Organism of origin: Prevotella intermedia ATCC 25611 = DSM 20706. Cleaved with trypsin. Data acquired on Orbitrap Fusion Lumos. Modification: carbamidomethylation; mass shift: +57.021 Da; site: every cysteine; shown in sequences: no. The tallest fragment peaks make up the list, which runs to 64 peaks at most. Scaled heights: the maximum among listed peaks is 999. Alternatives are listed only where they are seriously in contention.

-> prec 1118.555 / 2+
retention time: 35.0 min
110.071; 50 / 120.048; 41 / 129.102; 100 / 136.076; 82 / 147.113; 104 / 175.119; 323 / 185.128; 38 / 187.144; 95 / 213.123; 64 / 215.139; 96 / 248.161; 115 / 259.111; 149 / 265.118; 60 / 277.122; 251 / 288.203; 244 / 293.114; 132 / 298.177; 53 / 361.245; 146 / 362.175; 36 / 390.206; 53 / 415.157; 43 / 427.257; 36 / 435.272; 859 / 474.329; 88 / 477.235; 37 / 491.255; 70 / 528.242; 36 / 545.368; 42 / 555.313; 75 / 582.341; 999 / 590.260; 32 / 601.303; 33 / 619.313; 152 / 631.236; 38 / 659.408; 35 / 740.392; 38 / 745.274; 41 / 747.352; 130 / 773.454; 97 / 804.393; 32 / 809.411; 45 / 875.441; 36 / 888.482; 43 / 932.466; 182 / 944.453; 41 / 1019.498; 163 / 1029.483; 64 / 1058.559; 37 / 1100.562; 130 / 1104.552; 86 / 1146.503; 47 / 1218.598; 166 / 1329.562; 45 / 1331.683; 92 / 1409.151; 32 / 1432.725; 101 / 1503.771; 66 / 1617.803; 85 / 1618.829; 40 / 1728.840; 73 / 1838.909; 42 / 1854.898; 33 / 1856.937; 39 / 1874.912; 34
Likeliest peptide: TLM[+31.9898]LQNATINSEDNNAILTK - very likely
Mods: dioxidation on M3; Monoisotopic mass: 2235.1053 Da; Bonds covered: 16 of 19; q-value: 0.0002; Residues the ladder does not order: T1-L2, M3-L4, S11-E12
Annotated peaks:
1218.598  y(11)
619.313  b(5)
361.245  y(3)
248.161  y(2)
147.113  y(1)
1432.725  y(13)
129.102  y(1)-H2O
773.454  y(7)
215.139  b(2)
187.144  a(2)
1331.683  y(12)
474.329  y(4)
1104.552  y(10)
1617.803  y(15)
1728.840  y(16)-NH3
491.255  b(4)
1503.771  y(14)
390.206  internal LM[+31.9898]L
809.411  y(15) 2+
415.157  internal DNNA
888.482  y(8)
545.368  y(5)
659.408  y(6)
601.303  b(5)-H2O
804.393  b(7)